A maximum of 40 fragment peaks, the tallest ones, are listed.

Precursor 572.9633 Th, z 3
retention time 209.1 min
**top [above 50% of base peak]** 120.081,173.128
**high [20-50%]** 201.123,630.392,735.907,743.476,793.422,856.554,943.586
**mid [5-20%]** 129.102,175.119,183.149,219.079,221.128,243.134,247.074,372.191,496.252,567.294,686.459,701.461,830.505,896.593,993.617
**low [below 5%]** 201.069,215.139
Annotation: y1+ +R (175.119) | y5+ (630.392) | y6+ +L (743.476) | y7+ +I (856.554) | y8+ +H (993.617) | y12++ (735.907) | y13++ +D (793.422) | b2+ +MD (247.074) | a2+ (219.079) | int LT (215.139) | immonium F (120.081)
Best hit: MDSFDQHILTLLQR, 99%
Calculated monoisotopic mass: 1715.8665 Da; Precursor mass error: +0.9 ppm; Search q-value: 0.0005; Source protein: LRP-like transcriptional regulator (ybaO, Q88E71); Location: 12-25; Neutral mass: 1715.868 Da

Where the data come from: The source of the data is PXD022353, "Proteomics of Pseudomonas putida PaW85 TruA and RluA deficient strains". Sample origin: Pseudomonas putida KT2440. Sample details: strain: PaW85 (KT2440 isogenic); material: whole cells; genotype: rluA deletion; medium: M9 glucose + casamino acids; time: mid-log phase. Proteins were subjected to digestion with trypsin. Instrument of acquisition: LTQ Orbitrap XL.